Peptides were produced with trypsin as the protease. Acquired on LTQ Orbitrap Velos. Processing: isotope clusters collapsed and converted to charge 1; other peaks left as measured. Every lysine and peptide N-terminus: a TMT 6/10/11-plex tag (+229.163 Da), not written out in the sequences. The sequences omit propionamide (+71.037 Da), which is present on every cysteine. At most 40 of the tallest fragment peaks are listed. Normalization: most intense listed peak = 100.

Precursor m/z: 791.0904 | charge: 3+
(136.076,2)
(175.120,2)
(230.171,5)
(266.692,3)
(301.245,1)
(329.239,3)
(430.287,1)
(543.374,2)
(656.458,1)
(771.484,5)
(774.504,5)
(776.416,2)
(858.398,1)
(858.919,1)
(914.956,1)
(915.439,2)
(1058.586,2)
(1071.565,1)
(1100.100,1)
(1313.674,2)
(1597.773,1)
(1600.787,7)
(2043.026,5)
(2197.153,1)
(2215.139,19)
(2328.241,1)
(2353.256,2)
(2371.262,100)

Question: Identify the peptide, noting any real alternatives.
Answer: VTLLDGTEYSCDLEKR
How sure: confident, 99%

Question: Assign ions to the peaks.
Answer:
175.120,y1
266.692,y2++
774.504,y4
1313.674,y8
1600.787,y11
858.398,y12++
914.956,y13++
2043.026,y15
329.239,b1
430.287,b2
543.374,b3
656.458,b4
771.484,b5
1058.586,b8
1597.773,b12
2197.153,b15
301.245,a1
2371.262,parent
136.076,Y immonium
230.171,intact tag